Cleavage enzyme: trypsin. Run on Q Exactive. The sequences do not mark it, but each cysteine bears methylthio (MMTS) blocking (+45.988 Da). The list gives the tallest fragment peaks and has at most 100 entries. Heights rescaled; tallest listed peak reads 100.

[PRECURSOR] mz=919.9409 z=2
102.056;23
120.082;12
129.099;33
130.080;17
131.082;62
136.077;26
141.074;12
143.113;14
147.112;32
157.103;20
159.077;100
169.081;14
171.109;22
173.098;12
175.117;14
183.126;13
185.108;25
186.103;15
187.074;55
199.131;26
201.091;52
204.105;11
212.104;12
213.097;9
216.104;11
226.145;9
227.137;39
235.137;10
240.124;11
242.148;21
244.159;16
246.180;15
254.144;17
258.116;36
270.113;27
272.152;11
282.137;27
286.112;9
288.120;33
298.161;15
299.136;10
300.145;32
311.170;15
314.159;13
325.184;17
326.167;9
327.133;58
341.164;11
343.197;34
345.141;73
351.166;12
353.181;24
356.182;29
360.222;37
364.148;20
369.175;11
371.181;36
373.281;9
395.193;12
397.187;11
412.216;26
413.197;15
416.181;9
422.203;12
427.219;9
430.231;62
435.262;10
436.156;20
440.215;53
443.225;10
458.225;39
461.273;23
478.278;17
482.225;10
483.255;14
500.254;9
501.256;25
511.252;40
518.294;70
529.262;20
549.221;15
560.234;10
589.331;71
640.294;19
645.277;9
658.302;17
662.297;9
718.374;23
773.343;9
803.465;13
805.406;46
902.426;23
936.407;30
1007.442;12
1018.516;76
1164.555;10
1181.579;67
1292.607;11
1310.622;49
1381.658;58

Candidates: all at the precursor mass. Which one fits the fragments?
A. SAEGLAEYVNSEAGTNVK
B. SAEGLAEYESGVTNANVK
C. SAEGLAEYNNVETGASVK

(A)

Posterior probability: 99%
Matched peaks: 147.112 y1, 246.180 y2, 360.222 y3, 461.273 y4, 518.294 y5, 589.331 y6, 718.374 y7, 805.406 y8, 1018.516 y10, 1181.579 y11, 1310.622 y12, 1381.658 y13, 159.077 b2, 288.120 b3, 345.141 b4, 458.225 b5, 529.262 b6, 658.302 b7, 343.197 y3-NH3, 1164.555 y11-NH3, 1292.607 y12-H2O, 327.133 b4-H2O, 440.215 b5-H2O, 511.252 b6-H2O, 640.294 b7-H2O, 902.426 b9-H2O, 131.082 a2, 430.231 a5, 364.148 int AEY, 102.056 immonium E, 136.077 immonium Y